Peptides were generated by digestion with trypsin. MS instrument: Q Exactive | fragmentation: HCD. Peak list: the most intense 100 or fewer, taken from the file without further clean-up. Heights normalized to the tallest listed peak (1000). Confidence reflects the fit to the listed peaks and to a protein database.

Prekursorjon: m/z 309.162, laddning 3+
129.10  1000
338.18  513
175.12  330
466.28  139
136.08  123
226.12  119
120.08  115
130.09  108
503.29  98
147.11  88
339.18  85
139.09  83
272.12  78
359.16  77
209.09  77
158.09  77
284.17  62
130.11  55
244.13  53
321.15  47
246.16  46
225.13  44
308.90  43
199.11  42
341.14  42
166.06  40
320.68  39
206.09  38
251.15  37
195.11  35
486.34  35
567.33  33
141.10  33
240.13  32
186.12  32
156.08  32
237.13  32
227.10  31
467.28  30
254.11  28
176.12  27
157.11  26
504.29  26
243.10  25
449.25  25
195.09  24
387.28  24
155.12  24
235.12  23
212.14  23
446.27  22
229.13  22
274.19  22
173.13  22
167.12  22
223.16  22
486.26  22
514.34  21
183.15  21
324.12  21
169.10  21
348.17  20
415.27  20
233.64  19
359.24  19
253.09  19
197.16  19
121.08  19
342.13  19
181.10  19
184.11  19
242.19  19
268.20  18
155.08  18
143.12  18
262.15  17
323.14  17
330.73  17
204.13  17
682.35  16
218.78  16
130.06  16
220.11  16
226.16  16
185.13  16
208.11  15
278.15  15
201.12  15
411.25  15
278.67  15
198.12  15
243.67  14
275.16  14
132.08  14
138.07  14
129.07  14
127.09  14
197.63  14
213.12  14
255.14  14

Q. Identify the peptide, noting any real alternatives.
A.
- DKDTKYR [95%]

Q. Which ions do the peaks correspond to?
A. y1 175.12 | y2 338.18 | y3 466.28 | y3^2 233.64 | y4 567.33 | y4^2 284.17 | y5 682.35 | b2 244.13 | b3 359.16 | y1-18 157.11 | y1-17 158.09 | y3-17 449.25 | y3-17^2 225.13 | y4-18^2 275.16 | b2-18 226.12 | b2-17 227.10 | b3-18 341.14 | b3-17 342.13 | imm. Y 136.08 | y1 13C 176.12 | y2 13C 339.18 | y3 13C 467.28

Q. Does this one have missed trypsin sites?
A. Missed cleavages: 2; C-terminal to K2 and K5.

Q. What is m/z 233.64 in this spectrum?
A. The signal at m/z 233.64 corresponds to y3^2, namely the last 3 residues (KYR), charge 2+.

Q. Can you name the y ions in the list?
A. y1, y2, y3, y4 and y5.